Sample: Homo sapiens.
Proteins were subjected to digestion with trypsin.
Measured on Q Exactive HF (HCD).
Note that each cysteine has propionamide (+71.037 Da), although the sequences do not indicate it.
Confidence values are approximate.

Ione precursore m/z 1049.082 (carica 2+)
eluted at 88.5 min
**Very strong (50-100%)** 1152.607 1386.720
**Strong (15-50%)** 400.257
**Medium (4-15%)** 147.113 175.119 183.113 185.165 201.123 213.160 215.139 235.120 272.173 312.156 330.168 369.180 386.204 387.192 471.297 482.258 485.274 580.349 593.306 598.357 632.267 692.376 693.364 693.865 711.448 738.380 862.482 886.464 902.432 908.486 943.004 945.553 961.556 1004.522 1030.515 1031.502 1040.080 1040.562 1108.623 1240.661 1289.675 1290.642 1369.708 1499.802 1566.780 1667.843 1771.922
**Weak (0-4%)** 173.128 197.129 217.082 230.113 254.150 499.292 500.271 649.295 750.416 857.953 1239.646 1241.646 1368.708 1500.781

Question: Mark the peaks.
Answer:
- 175.119: y1 +R
- 738.380: y6
- 908.486: y8 +GL
- 1152.607: y10 +PF
- 1289.675: y11 +H
- 1386.720: y12 +P
- 693.865: y12²⁺
- 1499.802: y13 +L
- 857.953: y15²⁺ +SQ
- 1771.922: y16 +G
- 886.464: y16²⁺
- 943.004: y17²⁺ +I
- 213.160: b2 +VL
- 598.357: b6
- 711.448: b7 +L
- 945.553: b9 +PH
- 1368.708: y12-H2O
- 580.349: b6-H2O
- 185.165: a2
- 1040.080: precursor-H2O²⁺
- 1040.562: precursor-NH3²⁺
- 197.129: internal-LT-H2O
- 215.139: internal-LT
- 235.120: internal-PH
- 386.204: internal-IGSQ
- 1369.708: y12-H2O iso1

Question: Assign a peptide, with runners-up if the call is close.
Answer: VLIGSQLPHPFGLTLYGER
Confidence: almost certain, 99%
Lower-ranked matches: n/a

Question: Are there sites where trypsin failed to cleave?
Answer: No missed cleavages.